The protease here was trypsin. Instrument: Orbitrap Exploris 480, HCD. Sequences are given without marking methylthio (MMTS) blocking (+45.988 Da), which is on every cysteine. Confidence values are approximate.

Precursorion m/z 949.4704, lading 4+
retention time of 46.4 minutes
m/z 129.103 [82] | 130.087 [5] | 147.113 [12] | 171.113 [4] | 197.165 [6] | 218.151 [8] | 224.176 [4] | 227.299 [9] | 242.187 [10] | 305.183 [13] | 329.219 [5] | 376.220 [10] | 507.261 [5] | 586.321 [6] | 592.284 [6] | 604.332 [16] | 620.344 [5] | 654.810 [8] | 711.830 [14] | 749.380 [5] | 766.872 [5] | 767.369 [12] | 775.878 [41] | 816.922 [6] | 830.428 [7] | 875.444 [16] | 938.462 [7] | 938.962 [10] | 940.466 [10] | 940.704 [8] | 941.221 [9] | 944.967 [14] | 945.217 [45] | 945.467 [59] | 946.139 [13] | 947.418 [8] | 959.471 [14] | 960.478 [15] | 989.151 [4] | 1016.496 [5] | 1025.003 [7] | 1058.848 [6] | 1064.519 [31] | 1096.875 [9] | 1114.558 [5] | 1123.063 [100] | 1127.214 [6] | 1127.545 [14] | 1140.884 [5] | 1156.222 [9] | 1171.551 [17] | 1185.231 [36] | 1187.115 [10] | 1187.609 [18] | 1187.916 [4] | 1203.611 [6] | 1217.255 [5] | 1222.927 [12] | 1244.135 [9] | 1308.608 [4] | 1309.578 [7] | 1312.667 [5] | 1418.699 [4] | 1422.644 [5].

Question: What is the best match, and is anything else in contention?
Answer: KLSSSTPEEPDHNKPVEGTETATRPATNAELMASAK 99%

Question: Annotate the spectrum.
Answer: 129.10 (y1-H2O) | 130.09 (y1-NH3) | 147.11 (y1) | 218.15 (y2) | 224.18 (b2-H2O) | 242.19 (b2) | 305.18 (y3) | 329.22 (b3) | 376.22 (y4) | 507.26 (y5) | 586.32 (b6-H2O) | 592.28 (PDHNK internal) | 604.33 (b6) | 620.34 (y6) | 654.81 (b12²⁺) | 711.83 (b13²⁺) | 766.87 (b14-H2O²⁺) | 767.37 (b14-NH3²⁺) | 775.88 (b14²⁺) | 816.92 (y16²⁺) | 830.43 (b8) | 875.44 (y25³⁺) | 938.46 (b17²⁺) | 938.96 (b17²⁺ M+1) | 944.97 (p-H2O⁴⁺) | 945.22 (p-NH3⁴⁺) | 945.47 (p-NH3⁴⁺ M+1) | 946.14 (y27³⁺) | 959.47 (b9) | 960.48 (y19²⁺) | 989.15 (y28³⁺) | 1016.50 (y20-NH3²⁺) | 1025.00 (y20²⁺) | 1064.52 (y30³⁺) | 1096.88 (b31³⁺) | 1114.56 (y22-NH3²⁺) | 1123.06 (y22²⁺) | 1127.21 (y32³⁺) | 1127.55 (y32³⁺ M+1) | 1156.22 (y33³⁺) | 1171.55 (b11) | 1185.23 (y34³⁺) | 1187.12 (y23²⁺) | 1187.61 (y23²⁺ M+1) | 1203.61 (y12) | 1222.93 (y35³⁺) | 1244.14 (y24²⁺) | 1308.61 (b12) | 1312.67 (y25²⁺) | 1418.70 (y27²⁺) | 1422.64 (b13)